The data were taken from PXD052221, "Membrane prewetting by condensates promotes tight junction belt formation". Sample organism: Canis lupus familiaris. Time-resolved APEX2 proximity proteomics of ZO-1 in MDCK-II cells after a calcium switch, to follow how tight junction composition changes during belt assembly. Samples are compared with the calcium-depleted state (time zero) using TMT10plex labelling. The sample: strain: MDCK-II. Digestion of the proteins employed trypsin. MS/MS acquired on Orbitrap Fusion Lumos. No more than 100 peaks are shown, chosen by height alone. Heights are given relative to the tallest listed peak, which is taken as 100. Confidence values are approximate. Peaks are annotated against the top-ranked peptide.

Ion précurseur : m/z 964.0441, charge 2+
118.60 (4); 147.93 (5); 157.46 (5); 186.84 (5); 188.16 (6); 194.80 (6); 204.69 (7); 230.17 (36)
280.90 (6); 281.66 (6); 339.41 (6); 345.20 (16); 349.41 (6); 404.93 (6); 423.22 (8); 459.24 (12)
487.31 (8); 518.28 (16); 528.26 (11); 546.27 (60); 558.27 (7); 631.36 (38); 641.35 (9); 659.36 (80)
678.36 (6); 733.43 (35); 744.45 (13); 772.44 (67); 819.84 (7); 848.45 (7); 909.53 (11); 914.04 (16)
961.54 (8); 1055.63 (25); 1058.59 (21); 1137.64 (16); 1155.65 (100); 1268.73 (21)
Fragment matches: [(230.17, "cleaved tag"), (345.20, "b1"), (423.22, "internal-PPLD"), (459.24, "b2"), (487.31, "y2-H2O"), (518.28, "a3"), (528.26, "b3-H2O"), (546.27, "b3"), (631.36, "a4"), (641.35, "b4-H2O"), (659.36, "b4"), (733.43, "y3"), (744.45, "a5"), (772.44, "b5"), (848.45, "y4"), (961.54, "y5"), (1058.59, "y6"), (1137.64, "y7-H2O"), (1155.65, "y7"), (1268.73, "y8")]
Ranked matches:
  (tmt)-DNSILPPLDK(succ)EK(tmt), probability 90%
Modified residues: a TMT 6/10/11-plex tag on the N-terminus, succinylation on K10 and a TMT 6/10/11-plex tag on K12 | Monoisotopic mass: 1926.0716 Da | Bonds covered: 9 of 11 | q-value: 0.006 | Protein: Tight junction protein 1 (TJP1, O97758) | Protein's organism: Canis lupus | Order not shown by the fragments: K10-K12